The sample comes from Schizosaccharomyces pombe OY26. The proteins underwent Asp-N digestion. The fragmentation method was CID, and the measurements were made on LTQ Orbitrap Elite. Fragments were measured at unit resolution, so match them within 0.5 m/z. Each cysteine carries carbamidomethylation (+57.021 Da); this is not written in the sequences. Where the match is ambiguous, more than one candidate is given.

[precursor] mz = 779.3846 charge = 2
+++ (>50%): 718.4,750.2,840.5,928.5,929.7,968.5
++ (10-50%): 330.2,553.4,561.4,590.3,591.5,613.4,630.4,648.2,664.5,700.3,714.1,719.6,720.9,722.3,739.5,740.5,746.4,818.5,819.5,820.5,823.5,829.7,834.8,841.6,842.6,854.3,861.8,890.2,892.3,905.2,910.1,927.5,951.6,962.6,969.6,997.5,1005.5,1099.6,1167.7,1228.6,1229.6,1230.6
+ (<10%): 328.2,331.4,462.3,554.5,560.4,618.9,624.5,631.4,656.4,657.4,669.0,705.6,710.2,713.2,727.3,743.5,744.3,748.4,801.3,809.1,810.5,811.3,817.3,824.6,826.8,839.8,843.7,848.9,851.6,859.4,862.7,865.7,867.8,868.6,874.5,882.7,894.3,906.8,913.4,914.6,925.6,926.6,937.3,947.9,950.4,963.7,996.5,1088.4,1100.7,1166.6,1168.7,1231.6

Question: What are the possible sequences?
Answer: DVIMGNPIQPYPDV
Reliability: near certain
Runners-up: none found

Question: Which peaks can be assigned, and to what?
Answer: 328.2 is b3; 330.2 is y3; 590.3 is y5; 613.4 is b6-NH3; 630.4 is b6; 631.4 is b6 isotope; 718.4 is y6; 840.5 is b8; 841.6 is b8 isotope; 928.5 is y8; 929.7 is y8 isotope; 968.5 is b9; 969.6 is b9 isotope; 1099.6 is y10; 1100.7 is y10 isotope; 1228.6 is b11; 1229.6 is b11 isotope; 1230.6 is y11; 1231.6 is y11 isotope

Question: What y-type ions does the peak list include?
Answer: y3, y5, y6, y8, y10 and y11.

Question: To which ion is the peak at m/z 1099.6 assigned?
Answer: The peak at m/z 1099.6 comes from y10, that is, the last 10 residues (GNPIQPYPDV), charge 1+.

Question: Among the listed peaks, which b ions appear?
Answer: b3, b6, b8, b9 and b11.

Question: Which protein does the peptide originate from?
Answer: Multifunctional protein ura1 (ura1, Q09794), residues 1321 to 1334.